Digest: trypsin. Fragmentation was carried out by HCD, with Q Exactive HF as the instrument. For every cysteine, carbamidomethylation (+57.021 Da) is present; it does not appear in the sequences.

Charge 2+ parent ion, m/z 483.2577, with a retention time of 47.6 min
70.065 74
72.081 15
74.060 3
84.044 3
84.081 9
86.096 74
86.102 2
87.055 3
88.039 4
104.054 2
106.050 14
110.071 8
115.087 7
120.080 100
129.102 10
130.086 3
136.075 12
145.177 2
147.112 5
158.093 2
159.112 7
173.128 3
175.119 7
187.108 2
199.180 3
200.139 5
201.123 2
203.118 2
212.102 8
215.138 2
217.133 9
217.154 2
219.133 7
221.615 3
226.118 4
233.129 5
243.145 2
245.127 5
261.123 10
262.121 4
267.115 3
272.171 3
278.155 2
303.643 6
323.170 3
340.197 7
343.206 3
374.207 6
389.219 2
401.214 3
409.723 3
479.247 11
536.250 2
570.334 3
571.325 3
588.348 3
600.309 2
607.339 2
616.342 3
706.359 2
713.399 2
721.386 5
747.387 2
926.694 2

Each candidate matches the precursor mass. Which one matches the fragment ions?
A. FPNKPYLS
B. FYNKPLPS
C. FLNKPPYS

Answer: A
Ion matches (b and y): 8 for A, 2 for B and 2 for C.

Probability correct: 99%
Annotated peaks: Imm-F = 120.08, Imm-L/I = 86.10, Imm-P = 70.07, y1 = 106.05, Imm-Y = 136.08, y4 = 479.25, int PY = 261.12, a2 = 217.13, Imm-K-NH3 = 84.08, int PN = 212.10, int PNK = 340.20, y2 = 219.13, int PYL = 374.21, y6 = 721.39, int PY-CO = 233.13, b2 = 245.13, y1-H2O = 88.04, Imm-N = 87.06, y7(2+) = 409.72, y7-NH3(2+) = 401.21, y2-H2O = 201.12, b6 = 747.39, int NK = 243.15, y5 = 607.34, int PNKPYL = 713.40, int PNKPY = 600.31, int KPY = 389.22